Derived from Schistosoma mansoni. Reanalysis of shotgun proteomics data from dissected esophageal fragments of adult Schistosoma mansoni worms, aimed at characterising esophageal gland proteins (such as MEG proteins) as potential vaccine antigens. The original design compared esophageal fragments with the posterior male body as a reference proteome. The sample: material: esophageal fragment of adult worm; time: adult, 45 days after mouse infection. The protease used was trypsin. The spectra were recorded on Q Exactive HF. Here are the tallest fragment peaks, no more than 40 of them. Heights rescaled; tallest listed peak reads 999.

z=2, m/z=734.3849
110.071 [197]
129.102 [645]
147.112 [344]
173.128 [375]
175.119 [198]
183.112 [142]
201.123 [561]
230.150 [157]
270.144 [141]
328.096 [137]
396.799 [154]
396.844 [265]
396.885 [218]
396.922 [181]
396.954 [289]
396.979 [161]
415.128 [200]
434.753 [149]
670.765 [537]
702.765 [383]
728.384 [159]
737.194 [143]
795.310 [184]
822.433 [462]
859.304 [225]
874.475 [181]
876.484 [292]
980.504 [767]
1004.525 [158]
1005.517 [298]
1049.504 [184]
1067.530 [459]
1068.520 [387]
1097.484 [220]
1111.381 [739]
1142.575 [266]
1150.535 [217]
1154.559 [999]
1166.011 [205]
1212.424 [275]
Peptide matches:
1. ISLSSGTSGTTSTIR (0.90)
PTMs: none
Molecular formula: C59H106N18O25
Mass error: -1.6 ppm
Share of listed intensity explained: 32%
Cleavages seen: 6 of 14
Protein: RING-type domain-containing protein (A0A5K4FAV1)
Taxon: Schistosoma mansoni
Measured neutral mass: 1466.755 Da
Order not fixed by the main ion series: I1-S2, G6-T7, S8-I14
Explained peaks:
  1154.559 y(12)
  980.504 y(10)
  201.123 b(2)
  822.433 y(8)
  1067.530 y(11)
  173.128 a(2)
  175.119 y(1)
  183.112 b(2)-H2O